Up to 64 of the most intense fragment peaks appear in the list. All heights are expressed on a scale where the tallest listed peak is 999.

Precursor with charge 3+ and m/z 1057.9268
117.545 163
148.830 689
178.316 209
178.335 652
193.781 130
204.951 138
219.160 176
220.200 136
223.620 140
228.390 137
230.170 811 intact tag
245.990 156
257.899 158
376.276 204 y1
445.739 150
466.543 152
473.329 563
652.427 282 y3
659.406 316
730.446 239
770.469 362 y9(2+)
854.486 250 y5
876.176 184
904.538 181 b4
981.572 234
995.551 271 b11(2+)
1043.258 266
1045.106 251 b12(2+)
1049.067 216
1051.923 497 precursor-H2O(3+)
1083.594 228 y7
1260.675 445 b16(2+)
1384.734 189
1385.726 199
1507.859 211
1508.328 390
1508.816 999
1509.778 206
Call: (tmt)-TSEK(tmt)LGEWNEK(tmt)VTQSDLYK(tmt)
Confidence in the match: high, 90%
Alternative assignments: none in contention
Modified residues: a TMT 6/10/11-plex tag on the N-terminus, a TMT 6/10/11-plex tag on K4, a TMT 6/10/11-plex tag on K11 and a TMT 6/10/11-plex tag on K19 | Calculated monoisotopic mass: 3170.7635 Da | Precursor mass error: -1.5 ppm | Explained intensity: 34% | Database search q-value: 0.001 | Organism: Homo sapiens | Neutral mass: 3170.759 Da | Order not shown by the fragments: T1-K4, L5-E10, T13-Q14, S15-D16, L17-Y18

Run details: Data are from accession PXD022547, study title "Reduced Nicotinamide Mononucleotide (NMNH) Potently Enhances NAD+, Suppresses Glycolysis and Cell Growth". The sample under study is from Homo sapiens. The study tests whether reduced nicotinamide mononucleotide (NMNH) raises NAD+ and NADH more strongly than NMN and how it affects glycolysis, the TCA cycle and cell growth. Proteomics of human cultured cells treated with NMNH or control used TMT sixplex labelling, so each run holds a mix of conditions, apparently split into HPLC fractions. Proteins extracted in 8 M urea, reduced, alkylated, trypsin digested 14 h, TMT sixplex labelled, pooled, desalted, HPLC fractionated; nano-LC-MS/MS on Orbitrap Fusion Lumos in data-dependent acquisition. Experimental condition: material: cultured cells. Protein digestion was performed with trypsin. Setup: Orbitrap Fusion Lumos, HCD.